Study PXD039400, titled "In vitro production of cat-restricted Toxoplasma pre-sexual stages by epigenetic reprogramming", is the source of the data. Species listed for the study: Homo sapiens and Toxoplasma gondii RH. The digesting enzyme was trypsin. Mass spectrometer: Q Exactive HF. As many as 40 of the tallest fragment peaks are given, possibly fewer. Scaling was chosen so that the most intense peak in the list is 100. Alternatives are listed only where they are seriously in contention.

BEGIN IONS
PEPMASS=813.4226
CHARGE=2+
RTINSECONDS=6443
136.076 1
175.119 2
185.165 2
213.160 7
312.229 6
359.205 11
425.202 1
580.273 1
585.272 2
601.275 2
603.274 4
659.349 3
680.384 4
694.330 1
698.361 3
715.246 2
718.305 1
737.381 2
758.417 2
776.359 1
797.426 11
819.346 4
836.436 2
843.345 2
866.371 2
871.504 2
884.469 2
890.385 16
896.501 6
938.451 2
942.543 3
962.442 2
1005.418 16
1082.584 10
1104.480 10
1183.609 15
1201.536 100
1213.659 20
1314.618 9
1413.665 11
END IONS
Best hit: LVVLPVDATDEDPSR, firm
Modified residues: none
Calculated monoisotopic mass: 1624.8308 Da
Mass error: -0.1 ppm
Cleavages seen: 11 of 14
Taxon: Toxoplasma gondii
Labelled peaks: 175.119 = y(1), 185.165 = a(2), 213.160 = b(2), 312.229 = b(3), 359.205 = y(3), 601.275 = y(11)^2+, 603.274 = y(5), 718.305 = y(6), 819.346 = y(7), 890.385 = y(8), 1005.418 = y(9), 1104.480 = y(10), 1201.536 = y(11), 1314.618 = y(12)